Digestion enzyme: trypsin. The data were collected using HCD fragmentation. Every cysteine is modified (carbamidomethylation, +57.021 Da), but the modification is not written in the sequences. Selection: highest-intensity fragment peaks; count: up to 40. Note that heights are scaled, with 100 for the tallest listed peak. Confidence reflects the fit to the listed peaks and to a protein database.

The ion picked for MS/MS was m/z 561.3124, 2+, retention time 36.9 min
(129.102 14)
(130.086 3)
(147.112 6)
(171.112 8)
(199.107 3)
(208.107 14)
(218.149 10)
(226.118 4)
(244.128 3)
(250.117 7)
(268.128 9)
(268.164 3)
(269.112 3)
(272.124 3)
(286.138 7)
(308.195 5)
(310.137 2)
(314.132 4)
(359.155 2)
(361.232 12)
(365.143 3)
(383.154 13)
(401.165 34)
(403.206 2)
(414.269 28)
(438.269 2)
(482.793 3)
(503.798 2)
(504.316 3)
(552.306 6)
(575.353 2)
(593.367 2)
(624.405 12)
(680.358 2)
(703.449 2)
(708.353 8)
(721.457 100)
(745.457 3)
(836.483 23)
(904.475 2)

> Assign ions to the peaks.
147.112 y1 +K; 218.149 y2 +A; 414.269 y4 +PV; 624.405 y6 +PI; 721.457 y7 +P; 361.232 y7++; 836.483 y8 +D; 482.793 y9++ +K; 286.138 b2 +[Acetyl]-DK; 401.165 b3 +D; 708.353 b6 +PPI; 403.206 b7++ +P; 904.475 b8 +V; 129.102 y1-H2O; 130.086 y1-NH3; 268.128 b2-H2O; 269.112 b2-NH3; 383.154 b3-H2O; 680.358 a6; 552.306 parent-H2O++; 171.112 internal-VA; 244.128 internal-KD; 268.164 internal-PVA; 308.195 internal-PPI; 310.137 internal-DPP; 504.316 internal-PPIPV; 575.353 internal-PPIPVA

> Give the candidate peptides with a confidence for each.
[Acetyl]-DKDPPIPVAK, probability 99%

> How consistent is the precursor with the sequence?
Against the calculated m/z of 561.3137, the error is -2.3 ppm.

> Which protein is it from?
Protein disulfide-isomerase A4 (PDIA4, P13667), residues 110 to 119.

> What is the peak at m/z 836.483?
You are looking at y8 at m/z 836.483, which corresponds to the last 8 residues (DPPIPVAK), charge 1+.